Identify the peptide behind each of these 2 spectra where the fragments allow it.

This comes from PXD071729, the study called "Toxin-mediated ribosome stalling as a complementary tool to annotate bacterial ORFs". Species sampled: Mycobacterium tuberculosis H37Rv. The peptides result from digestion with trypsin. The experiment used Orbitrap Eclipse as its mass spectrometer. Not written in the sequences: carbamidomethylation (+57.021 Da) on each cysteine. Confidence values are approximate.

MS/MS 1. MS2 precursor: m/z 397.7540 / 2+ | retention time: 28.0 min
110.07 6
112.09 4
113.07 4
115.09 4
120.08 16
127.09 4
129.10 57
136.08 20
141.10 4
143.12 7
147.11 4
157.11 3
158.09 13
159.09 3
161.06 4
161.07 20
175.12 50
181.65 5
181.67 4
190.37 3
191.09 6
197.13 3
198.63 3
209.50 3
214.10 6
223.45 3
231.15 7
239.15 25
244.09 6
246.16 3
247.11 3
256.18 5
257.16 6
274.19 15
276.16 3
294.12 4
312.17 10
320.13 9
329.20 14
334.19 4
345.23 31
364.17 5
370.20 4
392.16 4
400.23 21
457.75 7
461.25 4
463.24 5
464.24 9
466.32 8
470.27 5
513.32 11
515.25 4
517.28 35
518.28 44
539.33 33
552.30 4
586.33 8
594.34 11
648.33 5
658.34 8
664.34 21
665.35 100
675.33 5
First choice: VRPLPGR, probability 0.55
Fragment assignments:
175.12 y(1)
539.33 y(5)
239.15 b(2)-NH3
329.20 y(3)
158.09 y(1)-NH3
312.17 y(3)-NH3
466.32 b(4)
256.18 b(2)
112.09 immonium R-NH3
157.11 y(1)-H2O
159.09 y(1)-NH3 isotope

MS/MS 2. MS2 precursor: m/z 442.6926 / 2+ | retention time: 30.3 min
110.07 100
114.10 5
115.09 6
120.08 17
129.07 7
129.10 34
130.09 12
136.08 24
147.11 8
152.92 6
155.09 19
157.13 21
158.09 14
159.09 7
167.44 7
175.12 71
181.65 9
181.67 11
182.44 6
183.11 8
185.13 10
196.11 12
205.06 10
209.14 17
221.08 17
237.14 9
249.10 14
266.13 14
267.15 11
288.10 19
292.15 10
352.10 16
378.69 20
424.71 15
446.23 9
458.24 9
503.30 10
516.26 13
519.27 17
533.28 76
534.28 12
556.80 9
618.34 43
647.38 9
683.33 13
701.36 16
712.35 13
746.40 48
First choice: M[Oxidation]GM[Oxidation]PFNR, probability 0.80
Fragment assignments:
533.28 y(4)
175.12 y(1)
288.10 b(3)-CH4SO
120.08 immonium F
352.10 b(3)
158.09 y(1)-NH3
516.26 y(4)-NH3
267.15 y(4)^2
205.06 b(2)